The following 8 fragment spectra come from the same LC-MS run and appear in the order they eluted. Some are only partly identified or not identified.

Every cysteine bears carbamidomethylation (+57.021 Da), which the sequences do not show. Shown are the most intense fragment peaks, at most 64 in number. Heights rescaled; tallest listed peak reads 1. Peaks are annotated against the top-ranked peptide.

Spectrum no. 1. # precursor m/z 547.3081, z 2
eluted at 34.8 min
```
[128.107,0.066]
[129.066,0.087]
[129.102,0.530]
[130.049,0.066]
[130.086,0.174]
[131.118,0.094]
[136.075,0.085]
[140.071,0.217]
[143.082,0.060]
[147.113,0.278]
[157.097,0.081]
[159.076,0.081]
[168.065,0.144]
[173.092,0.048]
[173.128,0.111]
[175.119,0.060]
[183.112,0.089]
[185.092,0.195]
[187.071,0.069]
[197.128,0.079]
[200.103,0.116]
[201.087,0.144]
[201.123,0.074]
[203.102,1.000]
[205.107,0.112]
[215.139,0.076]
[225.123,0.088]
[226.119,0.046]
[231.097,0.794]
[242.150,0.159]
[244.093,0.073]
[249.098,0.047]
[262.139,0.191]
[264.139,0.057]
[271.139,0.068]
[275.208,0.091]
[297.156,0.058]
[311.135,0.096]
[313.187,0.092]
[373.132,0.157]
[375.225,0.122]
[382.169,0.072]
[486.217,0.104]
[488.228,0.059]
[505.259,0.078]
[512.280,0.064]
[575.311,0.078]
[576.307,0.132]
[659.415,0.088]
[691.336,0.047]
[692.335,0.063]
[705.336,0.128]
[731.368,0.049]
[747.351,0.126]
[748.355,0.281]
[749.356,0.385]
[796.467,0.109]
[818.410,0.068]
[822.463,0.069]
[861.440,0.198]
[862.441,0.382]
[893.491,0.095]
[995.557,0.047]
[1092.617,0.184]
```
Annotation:
147.113	y1
822.463	y8
893.491	y9
201.123	b2
129.102	y1-H2O
130.086	y1-NH3
183.112	b2-H2O
173.128	a2
Rank 1: VTASSISTTVK - moderate

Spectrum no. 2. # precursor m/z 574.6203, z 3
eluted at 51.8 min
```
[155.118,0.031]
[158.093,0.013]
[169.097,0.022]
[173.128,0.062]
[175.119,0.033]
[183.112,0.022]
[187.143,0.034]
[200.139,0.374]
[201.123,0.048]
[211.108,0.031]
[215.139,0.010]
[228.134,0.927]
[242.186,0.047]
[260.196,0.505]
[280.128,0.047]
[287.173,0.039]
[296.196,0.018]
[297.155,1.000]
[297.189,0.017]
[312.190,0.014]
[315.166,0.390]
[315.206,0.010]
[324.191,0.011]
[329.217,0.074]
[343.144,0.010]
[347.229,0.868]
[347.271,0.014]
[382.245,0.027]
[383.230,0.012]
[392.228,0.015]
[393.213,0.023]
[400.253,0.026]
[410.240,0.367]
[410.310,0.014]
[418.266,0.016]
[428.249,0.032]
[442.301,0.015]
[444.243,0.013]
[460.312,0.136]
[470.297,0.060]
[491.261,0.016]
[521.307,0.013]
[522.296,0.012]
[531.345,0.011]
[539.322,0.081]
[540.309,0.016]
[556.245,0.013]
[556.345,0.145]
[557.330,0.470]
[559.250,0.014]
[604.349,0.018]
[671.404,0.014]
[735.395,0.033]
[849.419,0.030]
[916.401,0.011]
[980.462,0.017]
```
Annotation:
260.196	y2
418.266	y4
531.345	y5
735.395	y7
559.250	b5
280.128	b5^2
916.401	b8
242.186	y2-H2O
400.253	y4-H2O
201.123	y4-NH3^2
671.404	y7-CH4SO
980.462	b10-CH4SO
Rank 1: KPGM[Oxidation]EIDEAGM[Oxidation]IGTLK - low

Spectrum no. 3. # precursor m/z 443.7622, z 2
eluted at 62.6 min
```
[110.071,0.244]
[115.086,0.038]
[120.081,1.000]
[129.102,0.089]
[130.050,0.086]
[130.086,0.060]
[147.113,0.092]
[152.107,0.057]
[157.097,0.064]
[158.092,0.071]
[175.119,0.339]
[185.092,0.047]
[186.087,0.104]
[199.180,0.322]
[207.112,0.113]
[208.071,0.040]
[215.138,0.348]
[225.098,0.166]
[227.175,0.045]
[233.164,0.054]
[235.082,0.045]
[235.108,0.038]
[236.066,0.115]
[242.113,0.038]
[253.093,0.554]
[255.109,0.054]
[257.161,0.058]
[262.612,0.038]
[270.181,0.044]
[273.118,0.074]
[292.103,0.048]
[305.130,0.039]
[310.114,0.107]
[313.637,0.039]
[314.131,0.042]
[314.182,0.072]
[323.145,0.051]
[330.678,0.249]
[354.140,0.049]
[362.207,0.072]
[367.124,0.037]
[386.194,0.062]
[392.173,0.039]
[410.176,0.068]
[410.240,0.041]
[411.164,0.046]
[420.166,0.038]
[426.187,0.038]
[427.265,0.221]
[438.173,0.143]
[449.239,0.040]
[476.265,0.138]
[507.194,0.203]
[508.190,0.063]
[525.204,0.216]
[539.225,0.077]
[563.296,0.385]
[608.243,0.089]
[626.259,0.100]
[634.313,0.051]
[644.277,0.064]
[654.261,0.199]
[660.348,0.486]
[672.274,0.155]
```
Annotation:
175.119	y1
476.265	y4
563.296	y5
660.348	y6
330.678	y6^2
227.175	b2
158.092	y1-NH3
199.180	a2
242.113	PSG internal
Rank 1: LIPSGIMR - moderate

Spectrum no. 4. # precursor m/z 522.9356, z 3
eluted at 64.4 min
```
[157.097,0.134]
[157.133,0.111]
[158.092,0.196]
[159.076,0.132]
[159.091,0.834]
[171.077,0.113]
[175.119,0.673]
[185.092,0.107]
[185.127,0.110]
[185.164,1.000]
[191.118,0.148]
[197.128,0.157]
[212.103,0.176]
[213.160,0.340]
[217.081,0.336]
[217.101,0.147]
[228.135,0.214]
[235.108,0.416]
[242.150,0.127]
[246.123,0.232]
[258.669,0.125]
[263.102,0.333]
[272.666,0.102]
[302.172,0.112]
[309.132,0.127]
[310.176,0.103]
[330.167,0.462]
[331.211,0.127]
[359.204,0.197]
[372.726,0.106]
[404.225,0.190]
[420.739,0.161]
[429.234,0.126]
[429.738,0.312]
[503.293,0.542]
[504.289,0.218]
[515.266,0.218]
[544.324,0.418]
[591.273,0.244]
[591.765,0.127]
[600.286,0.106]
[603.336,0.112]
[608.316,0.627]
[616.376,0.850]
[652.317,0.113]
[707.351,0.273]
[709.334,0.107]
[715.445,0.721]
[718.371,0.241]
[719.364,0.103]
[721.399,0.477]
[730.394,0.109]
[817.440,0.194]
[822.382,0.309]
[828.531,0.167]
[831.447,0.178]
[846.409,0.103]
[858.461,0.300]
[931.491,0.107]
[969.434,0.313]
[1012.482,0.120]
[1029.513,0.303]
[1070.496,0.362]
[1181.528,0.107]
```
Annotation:
175.119	y1
707.351	y6
822.382	y7
969.434	y8
1070.496	y9
213.160	b2
158.092	y1-NH3
1181.528	y10-NH3
591.273	y10-NH3^2
185.164	a2
Rank 1: VIGVQTFDSDAMKR - high
Likely interfering peptide: TDIVIVSAAR [z=2] - b2 217.081, b3 330.167, y4 404.225, b4 429.234, y5 503.293, y6 616.376, y7 715.445, y8 828.531

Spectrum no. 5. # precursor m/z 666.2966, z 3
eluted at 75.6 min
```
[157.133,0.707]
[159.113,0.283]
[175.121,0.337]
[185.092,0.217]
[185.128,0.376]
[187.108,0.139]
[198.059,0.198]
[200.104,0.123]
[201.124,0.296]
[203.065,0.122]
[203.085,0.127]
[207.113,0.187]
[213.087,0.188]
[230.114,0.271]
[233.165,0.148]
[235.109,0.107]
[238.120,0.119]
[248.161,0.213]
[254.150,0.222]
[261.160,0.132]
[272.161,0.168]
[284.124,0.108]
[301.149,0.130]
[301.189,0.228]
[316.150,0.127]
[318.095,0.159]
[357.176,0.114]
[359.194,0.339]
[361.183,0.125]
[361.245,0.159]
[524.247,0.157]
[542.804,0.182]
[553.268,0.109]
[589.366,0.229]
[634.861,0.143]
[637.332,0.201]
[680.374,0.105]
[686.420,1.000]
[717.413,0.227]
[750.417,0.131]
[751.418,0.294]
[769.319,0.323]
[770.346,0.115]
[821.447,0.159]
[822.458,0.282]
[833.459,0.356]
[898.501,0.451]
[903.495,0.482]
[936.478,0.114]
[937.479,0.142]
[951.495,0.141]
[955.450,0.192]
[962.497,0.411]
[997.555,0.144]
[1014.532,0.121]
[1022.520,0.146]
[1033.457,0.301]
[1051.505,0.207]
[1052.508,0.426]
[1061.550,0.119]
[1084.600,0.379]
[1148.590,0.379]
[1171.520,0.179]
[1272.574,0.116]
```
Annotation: no ion series assigned
Rank 1: no peptide assigned
Several fragments fit a peptide of similar m/z: AISVEM[Oxidation]PTTLVR [z=2] - y1 175.121, b2 185.128, b3 272.161, y5 589.366, y6 686.420, y7 833.459, y8 962.497

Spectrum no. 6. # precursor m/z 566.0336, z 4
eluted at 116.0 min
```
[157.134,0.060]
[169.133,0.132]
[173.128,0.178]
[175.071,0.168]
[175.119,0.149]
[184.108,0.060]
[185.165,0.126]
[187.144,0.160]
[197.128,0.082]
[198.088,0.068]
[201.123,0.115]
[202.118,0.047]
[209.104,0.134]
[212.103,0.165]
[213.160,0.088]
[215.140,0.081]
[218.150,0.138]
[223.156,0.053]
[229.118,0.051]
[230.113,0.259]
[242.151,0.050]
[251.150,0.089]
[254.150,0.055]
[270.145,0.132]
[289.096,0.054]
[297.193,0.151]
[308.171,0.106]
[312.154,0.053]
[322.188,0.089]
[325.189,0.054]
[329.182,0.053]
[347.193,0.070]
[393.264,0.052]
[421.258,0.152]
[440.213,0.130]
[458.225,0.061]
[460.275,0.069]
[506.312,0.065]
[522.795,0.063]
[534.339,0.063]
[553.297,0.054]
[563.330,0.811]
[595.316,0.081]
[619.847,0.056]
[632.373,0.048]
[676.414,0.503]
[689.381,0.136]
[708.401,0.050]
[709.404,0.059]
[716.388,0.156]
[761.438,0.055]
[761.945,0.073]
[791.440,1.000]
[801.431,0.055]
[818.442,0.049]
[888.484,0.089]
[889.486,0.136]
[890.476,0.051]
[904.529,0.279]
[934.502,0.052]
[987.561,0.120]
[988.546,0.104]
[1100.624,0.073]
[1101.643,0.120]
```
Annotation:
175.119	y1
716.388	y6
595.316	y10^2
553.297	y14^3
289.096	b3
Rank 1: AGCALMFIHAVNPYGFSHLR - very low

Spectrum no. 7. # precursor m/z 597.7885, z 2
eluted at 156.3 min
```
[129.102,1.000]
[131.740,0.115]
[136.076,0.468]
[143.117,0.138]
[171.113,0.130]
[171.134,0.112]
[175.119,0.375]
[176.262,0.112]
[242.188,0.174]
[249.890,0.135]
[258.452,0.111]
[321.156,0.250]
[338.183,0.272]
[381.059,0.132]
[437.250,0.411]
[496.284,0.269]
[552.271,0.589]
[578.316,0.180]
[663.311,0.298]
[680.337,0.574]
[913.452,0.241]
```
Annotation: no ion series assigned
Rank 1: unknown

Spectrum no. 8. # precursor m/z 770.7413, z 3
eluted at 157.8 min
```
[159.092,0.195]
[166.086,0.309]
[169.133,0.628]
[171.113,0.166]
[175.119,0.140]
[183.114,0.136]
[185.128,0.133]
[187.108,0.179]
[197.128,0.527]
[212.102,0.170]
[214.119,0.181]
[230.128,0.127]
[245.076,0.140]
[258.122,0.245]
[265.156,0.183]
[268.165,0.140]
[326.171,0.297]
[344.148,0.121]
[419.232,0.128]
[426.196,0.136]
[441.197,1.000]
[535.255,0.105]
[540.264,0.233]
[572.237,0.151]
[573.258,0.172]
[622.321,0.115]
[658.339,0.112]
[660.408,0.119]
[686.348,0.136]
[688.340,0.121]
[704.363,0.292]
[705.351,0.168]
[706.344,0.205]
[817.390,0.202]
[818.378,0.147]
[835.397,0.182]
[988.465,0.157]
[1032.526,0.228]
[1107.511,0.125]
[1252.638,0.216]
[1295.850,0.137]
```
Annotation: no ion series assigned
Rank 1: no reliable match

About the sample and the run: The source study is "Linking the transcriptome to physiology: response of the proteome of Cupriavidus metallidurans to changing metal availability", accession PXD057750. Origin (species): Cupriavidus metallidurans CH34. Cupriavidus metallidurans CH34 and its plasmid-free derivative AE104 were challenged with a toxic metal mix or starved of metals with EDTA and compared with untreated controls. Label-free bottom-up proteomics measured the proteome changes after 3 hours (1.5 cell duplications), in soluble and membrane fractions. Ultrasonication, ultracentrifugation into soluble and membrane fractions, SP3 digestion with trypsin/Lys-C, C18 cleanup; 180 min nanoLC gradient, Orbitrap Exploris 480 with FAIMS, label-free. Proteolysis: trypsin. Fragmentation was carried out by HCD, with Orbitrap Exploris 480 as the instrument.